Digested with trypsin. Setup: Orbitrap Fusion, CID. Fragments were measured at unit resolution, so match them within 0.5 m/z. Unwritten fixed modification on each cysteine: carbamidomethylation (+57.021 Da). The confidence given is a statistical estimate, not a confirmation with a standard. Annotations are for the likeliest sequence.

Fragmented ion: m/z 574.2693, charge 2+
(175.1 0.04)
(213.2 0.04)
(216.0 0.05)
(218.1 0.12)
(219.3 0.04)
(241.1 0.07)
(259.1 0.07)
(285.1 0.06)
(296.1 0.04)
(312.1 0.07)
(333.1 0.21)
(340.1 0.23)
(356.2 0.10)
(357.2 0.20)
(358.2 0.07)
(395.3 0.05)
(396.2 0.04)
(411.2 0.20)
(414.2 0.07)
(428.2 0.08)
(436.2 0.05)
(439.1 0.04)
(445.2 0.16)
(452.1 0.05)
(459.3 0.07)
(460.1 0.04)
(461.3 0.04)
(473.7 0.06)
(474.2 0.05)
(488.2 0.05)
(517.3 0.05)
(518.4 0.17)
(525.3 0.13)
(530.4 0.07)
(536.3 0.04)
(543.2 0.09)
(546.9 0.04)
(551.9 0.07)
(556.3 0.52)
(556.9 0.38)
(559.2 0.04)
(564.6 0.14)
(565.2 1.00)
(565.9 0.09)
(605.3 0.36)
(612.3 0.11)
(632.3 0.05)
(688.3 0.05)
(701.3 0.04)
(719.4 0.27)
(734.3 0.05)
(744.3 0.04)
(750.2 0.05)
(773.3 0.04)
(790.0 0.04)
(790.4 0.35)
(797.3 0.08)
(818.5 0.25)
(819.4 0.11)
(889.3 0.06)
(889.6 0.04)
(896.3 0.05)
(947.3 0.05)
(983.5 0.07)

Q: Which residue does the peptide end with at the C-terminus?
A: Lysine, K.

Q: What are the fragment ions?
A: {"parent-18^2+": 565.2, "y6": 605.3, "y8": 790.4, "y7": 719.4, "b3-18": 340.1, "y2": 333.1, "b4-18": 411.2, "y5": 518.4, "y9^2+": 445.2, "b5-18": 525.3, "b6-18": 612.3, "b5": 543.2, "b9-18": 797.3, "b2-18": 241.1, "b2": 259.1, "b10-18": 983.5, "y4": 461.3, "y8-17": 773.3, "y7-18": 701.3, "b8": 744.3}

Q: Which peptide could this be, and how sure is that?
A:
1) EEVANSGGAWK (0.99)

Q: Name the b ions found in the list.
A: b2, b5 and b8.

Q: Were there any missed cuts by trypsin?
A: No.

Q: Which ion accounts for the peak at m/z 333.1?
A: It is y2 at m/z 333.1: the last 2 residues (WK), charge 1+.